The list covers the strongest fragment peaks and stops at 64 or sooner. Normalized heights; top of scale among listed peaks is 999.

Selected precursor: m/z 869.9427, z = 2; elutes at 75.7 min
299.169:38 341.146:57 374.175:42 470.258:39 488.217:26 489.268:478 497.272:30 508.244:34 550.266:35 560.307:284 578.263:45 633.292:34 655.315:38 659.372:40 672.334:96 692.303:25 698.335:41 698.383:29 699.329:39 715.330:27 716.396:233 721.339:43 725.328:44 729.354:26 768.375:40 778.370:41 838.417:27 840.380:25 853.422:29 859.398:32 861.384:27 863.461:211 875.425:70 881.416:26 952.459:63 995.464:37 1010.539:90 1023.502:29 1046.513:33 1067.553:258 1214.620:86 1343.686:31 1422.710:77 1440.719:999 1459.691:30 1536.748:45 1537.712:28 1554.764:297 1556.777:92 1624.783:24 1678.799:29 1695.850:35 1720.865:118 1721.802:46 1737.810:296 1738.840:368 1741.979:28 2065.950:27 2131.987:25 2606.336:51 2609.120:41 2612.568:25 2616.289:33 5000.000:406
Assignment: AINPEFGFFGVAPGTSK
Probability correct: 99%
Formula: C82H119N19O23; Calculated monoisotopic mass: 1737.8726 Da; Mass error: -1.0 ppm; Share of listed intensity explained: 60%; Bond coverage: 11 of 16; Residues the ladder does not order: A1-I2, P13-K17
Ion assignments: b3 (299.17); NPE internal (341.15); NPEF internal (488.22); y5 (489.27); b5-NH3 (508.24); y6 (560.31); PEFGF internal (578.26); b6-NH3 (655.32); y7 (659.37); b6 (672.33); y8-H2O (698.38); y8 (716.40); PEFGFF internal (725.33); b7 (729.35); b8-NH3 (859.40); y9 (863.46); y10 (1010.54); b9 (1023.50); y11 (1067.55); y12 (1214.62); y13 (1343.69); y14-H2O (1422.71); y14 (1440.72); y15-H2O (1536.75); y15-NH3 (1537.71); y15 (1554.76)

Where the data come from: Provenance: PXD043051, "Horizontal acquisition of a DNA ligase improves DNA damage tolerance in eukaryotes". Source organism: Adineta vaga. Digestion enzyme: trypsin. The data come from timsTOF Pro.